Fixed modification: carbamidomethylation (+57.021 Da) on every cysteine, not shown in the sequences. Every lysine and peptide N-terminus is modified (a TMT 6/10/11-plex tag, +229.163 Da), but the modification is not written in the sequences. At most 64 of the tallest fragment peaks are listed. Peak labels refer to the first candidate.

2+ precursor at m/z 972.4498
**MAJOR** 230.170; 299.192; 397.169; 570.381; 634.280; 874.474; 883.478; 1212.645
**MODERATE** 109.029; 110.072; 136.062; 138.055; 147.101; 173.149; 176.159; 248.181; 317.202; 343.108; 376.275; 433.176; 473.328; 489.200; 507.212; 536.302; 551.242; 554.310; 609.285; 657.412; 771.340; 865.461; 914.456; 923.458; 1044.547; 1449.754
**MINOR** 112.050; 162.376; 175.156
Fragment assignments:
mz,ion
376.275,y1 +K
473.328,y2 +P
570.381,y3 +P
657.412,y4 +S
1044.547,y9
1212.645,y11 +PA
397.169,b1 +S[Phospho]
551.242,b3 +PG
1449.754,y14-H3PO4
634.280,b4-H3PO4
923.458,p-H3PO4++
230.170,whole tag
Likeliest peptide: S[Phospho]PGT[Phospho]PAGEGSGSPPK - high
Mods: phosphorylation on S1 and phosphorylation on T4
Molecular formula: C71[13C]8H130N18[15N]2O32P2
Theoretical neutral mass: 1942.8844 Da
Mass error: +0.3 ppm
Explained intensity: 52%
Bond coverage: 8 of 14
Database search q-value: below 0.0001
Protein: Alpha-adducin (Add1, Q9QYC0)
Neutral mass: 1942.885 Da
Order taken from the database: P2-G3, P5-A6, G7-G11

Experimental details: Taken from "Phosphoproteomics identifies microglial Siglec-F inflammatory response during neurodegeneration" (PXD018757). The sample is from Mus musculus. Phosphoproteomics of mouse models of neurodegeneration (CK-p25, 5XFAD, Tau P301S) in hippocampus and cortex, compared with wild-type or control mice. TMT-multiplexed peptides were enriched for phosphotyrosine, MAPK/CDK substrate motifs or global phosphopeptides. Experimental condition: method: TMT labelled, phosphopeptide enrichment, LC-MS/MS. Enzyme used for proteolysis: trypsin. Acquired with HCD fragmentation.